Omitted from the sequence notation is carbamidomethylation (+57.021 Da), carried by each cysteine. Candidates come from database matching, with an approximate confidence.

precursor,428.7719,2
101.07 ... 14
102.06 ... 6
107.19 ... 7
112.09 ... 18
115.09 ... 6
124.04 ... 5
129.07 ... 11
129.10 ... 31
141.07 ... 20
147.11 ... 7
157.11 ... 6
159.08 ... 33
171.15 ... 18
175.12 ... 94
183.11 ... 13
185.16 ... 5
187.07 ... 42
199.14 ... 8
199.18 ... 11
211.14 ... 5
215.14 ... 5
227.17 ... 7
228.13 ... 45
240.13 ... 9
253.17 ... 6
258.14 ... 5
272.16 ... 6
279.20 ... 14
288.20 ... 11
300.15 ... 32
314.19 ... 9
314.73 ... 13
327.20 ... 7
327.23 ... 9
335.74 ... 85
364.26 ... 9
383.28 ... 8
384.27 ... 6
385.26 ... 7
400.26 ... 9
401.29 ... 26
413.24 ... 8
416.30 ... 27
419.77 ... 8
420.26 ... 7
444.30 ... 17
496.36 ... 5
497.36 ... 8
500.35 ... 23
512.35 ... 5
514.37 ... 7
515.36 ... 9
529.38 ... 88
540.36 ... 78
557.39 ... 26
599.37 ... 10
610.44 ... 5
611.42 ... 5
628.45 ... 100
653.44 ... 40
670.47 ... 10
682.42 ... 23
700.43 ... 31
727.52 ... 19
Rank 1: GEILLRR 0.95
Calculated mass: 855.5290 Da
Explained intensity: 49%
Bonds covered: 5 of 6
Protein: Prostaglandin F2 receptor negative regulator (PTGFRN, Q9P2B2)
Species: Homo sapiens
Neutral mass: 855.529 Da
Order not shown by the fragments: L5-R6
Peaks accounted for: 175.12 [y1 +R], 444.30 [y3 +LR], 557.39 [y4 +L], 279.20 [y4 2+], 670.47 [y5 +I], 335.74 [y5 2+], 400.26 [y6 2+ +E], 187.07 [b2 +GE], 300.15 [b3 +I], 413.24 [b4 +L], 682.42 [b6 +LR], 157.11 [y1-H2O], 314.19 [y2-NH3], 540.36 [y4-NH3], 653.44 [y5-NH3], 327.23 [y5-NH3 2+], 159.08 [a2], 272.16 [a3], 419.77 [precursor-H2O 2+], 420.26 [precursor-NH3 2+], 199.18 [int. IL-CO], 227.17 [int. IL], 383.28 [int. LLR], 496.36 [int. ILLR], 102.06 [imm(E)], 112.09 [imm(R-NH3)]
Probable second peptide in the scan: GAVVILRK (2+), giving 129.07 [b2], 147.11 [y1], 228.13 [b3], 327.20 [b4], 416.30 [y3], 529.38 [y4], 628.45 [y5], 727.52 [y6]

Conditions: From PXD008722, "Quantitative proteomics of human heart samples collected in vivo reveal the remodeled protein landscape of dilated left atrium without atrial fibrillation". The sample comes from Homo sapiens. Experimental condition: material: right atrium biopsy; clinical group: mitral valve regurgitation; fraction: 9. Protease: trypsin. Spectra were recorded on Q Exactive using HCD fragmentation.